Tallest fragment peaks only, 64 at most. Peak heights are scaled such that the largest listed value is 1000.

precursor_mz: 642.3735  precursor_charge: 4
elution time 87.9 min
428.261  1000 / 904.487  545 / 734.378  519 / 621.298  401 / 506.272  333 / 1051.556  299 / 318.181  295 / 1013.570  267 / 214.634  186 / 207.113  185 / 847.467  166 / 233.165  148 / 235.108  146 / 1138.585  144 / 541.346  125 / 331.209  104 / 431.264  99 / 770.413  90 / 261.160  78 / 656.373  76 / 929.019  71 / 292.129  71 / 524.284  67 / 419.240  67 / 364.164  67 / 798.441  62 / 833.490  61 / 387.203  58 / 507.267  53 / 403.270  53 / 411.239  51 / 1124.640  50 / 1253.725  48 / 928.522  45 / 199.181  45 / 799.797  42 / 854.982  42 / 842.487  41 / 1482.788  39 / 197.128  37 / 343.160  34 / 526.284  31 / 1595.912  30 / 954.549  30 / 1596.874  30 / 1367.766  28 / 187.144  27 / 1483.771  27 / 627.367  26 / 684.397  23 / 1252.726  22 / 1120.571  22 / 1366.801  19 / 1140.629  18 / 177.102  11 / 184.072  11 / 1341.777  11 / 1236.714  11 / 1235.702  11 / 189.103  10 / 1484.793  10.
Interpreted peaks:
| m/z | ion |
|---|---|
| 331.209 | y(3) +VGR |
| 428.261 | y(4) +P |
| 214.634 | y(4) 2+ |
| 541.346 | y(5) +L |
| 656.373 | y(6) +D |
| 770.413 | y(7) +N |
| 954.549 | y(17) 2+ |
| 318.181 | b(3) +GLF |
| 431.264 | b(4) +I |
| 1341.777 | b(12) |
| 842.487 | b(15) 2+ +QIT |
| 1013.570 | b(18) 2+ +IND |
| 411.239 | y(4)-NH3 |
| 833.490 | b(15)-H2O 2+ |
| 403.270 | a(4) |
| 343.160 | IND internal |
Rank 1: GLFIIDDKGILRQITINDLPVGR
Estimated probability: 90%
Mods: none
Formula: C116H196N32O33
Calculated monoisotopic mass: 2565.4643 Da
Mass error: +0.2 ppm
From protein: Peroxiredoxin-1 (Prdx1, P35700)
Position in protein: 129-151
Precursor neutral mass: 2565.465 Da
Order not fixed by the main ion series: G1-F3, I5-D6, D7-R12, Q13-T15, V21-R23
Likely interfering peptide: FSFGLLDSPFR, 2+, precursor 643.33. Ions: b(2) 235.108, y(3) 419.240, y(4) 506.272, y(5) 621.298, y(6) 734.378, y(7) 847.467, y(8) 904.487, y(9) 1051.556, y(10) 1138.585

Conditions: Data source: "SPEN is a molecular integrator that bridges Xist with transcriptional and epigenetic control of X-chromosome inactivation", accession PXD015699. The sample material stems from Mus musculus. Conditions of this sample: material: nuclear extract; extract: GFP-trap immunoprecipitate. Digestion enzyme: trypsin. The fragmentation method was HCD, and the measurements were made on Q Exactive HF-X.